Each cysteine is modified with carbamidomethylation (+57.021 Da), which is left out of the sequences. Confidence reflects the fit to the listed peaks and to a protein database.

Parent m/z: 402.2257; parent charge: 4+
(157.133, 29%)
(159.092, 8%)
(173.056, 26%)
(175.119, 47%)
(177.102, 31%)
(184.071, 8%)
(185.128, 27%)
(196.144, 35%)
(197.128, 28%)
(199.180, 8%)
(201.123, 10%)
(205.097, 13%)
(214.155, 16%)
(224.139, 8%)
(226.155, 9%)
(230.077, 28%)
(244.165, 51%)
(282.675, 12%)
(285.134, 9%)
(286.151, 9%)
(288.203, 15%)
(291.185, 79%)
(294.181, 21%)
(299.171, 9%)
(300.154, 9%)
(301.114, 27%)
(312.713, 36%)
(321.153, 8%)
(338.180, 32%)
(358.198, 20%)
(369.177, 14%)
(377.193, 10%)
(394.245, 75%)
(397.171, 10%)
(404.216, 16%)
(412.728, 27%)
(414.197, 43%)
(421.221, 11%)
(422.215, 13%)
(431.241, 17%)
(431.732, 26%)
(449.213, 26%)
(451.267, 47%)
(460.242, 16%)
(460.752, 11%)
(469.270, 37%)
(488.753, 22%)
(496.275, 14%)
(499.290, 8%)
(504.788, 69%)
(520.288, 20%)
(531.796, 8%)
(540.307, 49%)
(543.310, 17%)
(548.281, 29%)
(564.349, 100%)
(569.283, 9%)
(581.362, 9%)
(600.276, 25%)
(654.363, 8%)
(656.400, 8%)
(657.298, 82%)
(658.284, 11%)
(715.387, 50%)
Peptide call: IANDLAALQDHIRR
Reliability: 99%
PTMs: none; Molecular formula: C68H116N24O21; Calculated mass: 1604.8747 Da; Error: -0.6 ppm; Source protein: Threonine synthase (thrC, Q5LNY2); Observed mass: 1604.874 Da
Peak annotations: a2 (157.133); y1 (175.119); b2 (185.128); y4++ (291.185); b3 (299.171); DLA internal (300.154); AND internal (301.114); b4-NH3 (397.171); y6-NH3++ (404.216); y6++ (412.728); b4 (414.197); y7-NH3++ (460.752); y7++ (469.270); y8-NH3++ (496.275); y8++ (504.788); y9-NH3++ (531.796); y9++ (540.307); y4 (581.362); y11++ (654.363)

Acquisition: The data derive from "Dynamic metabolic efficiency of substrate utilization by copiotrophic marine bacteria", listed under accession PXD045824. Species listed for the study: Alteromonas macleodii and Ruegeria pomeroyi DSS-3. Sample details: strain: DSS-3; material: cells; medium: acetate. The digest was prepared with trypsin. The experiment used Orbitrap Fusion as its mass spectrometer.